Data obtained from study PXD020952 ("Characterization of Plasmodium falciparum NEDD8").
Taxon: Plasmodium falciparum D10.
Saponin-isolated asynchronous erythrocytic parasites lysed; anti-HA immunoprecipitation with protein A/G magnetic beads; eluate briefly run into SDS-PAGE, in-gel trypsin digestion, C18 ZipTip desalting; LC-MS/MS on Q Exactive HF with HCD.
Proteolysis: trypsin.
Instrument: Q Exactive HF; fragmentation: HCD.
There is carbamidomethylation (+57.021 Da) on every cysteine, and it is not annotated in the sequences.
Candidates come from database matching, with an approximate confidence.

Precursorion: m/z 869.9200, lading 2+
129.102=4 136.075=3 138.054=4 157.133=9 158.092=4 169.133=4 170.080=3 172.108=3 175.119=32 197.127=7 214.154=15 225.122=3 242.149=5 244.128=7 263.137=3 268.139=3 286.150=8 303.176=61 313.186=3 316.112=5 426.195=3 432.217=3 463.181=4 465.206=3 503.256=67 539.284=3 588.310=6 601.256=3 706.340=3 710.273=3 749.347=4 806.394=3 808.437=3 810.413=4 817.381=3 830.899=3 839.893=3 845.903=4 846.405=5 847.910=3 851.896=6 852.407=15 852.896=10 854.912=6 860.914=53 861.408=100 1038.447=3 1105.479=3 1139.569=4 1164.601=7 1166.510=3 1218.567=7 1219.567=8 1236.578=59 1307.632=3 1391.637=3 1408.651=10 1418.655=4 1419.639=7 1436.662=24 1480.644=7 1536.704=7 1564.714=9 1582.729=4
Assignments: -
Matches: unassigned